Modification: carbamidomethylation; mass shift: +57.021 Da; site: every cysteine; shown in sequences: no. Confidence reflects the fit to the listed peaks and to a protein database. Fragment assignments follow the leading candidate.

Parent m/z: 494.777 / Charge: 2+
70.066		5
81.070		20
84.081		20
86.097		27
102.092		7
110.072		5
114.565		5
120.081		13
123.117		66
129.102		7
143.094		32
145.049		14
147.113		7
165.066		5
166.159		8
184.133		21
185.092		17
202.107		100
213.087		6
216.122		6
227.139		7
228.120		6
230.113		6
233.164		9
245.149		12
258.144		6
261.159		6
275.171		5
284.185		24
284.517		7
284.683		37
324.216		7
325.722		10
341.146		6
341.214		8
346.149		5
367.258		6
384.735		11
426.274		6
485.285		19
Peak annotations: 147.11 -> y1, 275.17 -> y2, 213.09 -> b2, 341.15 -> b3, 129.10 -> y1-H2O, 258.14 -> y2-NH3, 185.09 -> a2, 84.08 -> K-NH3 immonium, 86.10 -> L/I immonium, 120.08 -> F immonium
First choice: (+26)-DAQLFIQK, probability 35%; alternatively other, probability 65%

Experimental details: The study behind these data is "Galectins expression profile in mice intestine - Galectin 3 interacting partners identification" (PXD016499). The origin of the sample is Mus musculus. The digesting enzyme was trypsin. Ion dissociation was performed by HCD.